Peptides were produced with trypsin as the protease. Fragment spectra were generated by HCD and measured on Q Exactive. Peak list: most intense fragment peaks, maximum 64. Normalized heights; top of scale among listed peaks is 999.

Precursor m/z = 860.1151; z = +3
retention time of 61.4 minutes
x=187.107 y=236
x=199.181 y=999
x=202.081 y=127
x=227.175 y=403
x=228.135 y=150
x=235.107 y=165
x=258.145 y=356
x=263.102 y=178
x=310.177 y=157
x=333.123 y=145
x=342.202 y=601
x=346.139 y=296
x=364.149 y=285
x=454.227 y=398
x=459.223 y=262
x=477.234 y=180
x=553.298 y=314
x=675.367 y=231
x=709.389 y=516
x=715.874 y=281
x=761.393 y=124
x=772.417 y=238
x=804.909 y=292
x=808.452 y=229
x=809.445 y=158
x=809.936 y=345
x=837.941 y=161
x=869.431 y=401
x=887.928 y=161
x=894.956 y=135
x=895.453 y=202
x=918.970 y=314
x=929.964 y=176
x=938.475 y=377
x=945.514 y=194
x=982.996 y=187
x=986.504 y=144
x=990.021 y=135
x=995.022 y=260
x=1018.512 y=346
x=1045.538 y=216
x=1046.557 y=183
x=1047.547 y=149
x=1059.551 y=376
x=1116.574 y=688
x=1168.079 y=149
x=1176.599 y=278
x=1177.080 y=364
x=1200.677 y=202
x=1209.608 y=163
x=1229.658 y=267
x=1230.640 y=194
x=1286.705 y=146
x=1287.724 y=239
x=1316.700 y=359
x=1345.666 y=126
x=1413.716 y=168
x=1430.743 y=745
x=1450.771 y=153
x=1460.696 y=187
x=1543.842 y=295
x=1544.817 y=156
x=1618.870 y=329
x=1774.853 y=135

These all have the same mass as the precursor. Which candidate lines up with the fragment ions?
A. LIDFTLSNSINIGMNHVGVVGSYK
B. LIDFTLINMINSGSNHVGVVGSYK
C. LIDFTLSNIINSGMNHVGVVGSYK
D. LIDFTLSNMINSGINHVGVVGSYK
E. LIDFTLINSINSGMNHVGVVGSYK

Answer: D
Series b and y, matched ions: 15 for A, 13 for B, 15 for C, 21 for D and 13 for E.

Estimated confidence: 99%
Fragment annotation: a_2 at 199.181 | y_14 at 1430.743 | b_3 at 342.202 | y_7 at 709.389 | b_2 at 227.175 | y_4 at 454.227 | y_18²⁺ at 938.475 | y_10 at 1059.551 | y_13 at 1316.700 | SGI internal at 258.145 | y_5 at 553.298 | DFT-H2O internal at 346.139 | y_15 at 1543.842 | DFT internal at 364.149 | y_14²⁺ at 715.874 | y_22²⁺ at 1176.599 | y_12 at 1229.658 | y_19²⁺ at 995.022 | y_15²⁺ at 772.417 | y_8 at 808.452 | y_20²⁺ at 1045.538 | y_17²⁺ M+1 at 895.453 | y_9 at 945.514 | IDFT internal at 477.234 | DF internal at 263.102 | y_18-NH3²⁺ at 929.964 | y_14-NH3 at 1413.716 | DF-CO internal at 235.107 | y_16²⁺ at 837.941 | y_2 at 310.177 | IN internal at 228.135 | y_22-NH3²⁺ at 1168.079 | SNM internal at 333.123 | y_19-NH3²⁺ at 986.504 | y_17²⁺ at 894.956 | SN internal at 202.081